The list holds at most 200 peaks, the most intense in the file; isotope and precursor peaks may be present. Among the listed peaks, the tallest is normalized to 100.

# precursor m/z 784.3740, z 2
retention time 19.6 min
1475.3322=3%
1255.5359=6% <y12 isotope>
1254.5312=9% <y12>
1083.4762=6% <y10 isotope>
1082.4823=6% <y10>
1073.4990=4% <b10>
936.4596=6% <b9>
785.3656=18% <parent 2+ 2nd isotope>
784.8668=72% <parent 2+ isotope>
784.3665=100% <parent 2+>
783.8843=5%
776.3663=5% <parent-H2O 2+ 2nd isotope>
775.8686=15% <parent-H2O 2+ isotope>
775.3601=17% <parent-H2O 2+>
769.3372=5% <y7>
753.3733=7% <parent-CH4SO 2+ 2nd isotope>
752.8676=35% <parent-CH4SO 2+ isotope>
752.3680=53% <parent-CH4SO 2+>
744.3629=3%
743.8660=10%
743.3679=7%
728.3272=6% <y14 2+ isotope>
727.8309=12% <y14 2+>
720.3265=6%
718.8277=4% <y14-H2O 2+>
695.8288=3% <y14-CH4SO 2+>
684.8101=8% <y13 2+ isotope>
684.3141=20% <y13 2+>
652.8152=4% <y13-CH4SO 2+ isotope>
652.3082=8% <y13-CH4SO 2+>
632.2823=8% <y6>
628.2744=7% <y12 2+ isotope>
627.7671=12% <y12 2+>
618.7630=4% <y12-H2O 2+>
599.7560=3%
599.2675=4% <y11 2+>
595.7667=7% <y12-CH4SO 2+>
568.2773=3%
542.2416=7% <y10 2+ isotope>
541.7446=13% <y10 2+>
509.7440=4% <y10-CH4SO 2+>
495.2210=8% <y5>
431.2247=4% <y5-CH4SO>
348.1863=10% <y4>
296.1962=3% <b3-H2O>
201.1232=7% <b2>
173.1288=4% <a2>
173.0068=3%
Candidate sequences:
  LSIGDGQQHHM[Oxidation]GGSK 0.99
PTMs: oxidation on M11; Chemical formula: C63H102N22O23S; Monoisotopic mass: 1566.7209 Da; Precursor mass error: +8.0 ppm; Cleavages seen: 9 of 14; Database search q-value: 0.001; Taxon: Rattus norvegicus

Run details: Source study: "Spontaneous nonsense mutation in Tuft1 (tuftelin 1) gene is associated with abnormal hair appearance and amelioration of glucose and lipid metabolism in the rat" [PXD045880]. Organism(s): Rattus norvegicus. The study asks how a spontaneous nonsense mutation in the Tuft1 gene, found in the BXH6 recombinant inbred rat strain, affects glucose and lipid metabolism. Liver proteomes of four wild-type and four Tuft1 mutant BXH6 rats were compared by label-free DDA proteomics. Experimental condition: strain: BXH6 recombinant inbred; material: liver; genotype: Tuft1 nonsense mutant. Proteins were subjected to digestion with trypsin. Note that the data were acquired on Orbitrap Exploris 480 with HCD fragmentation.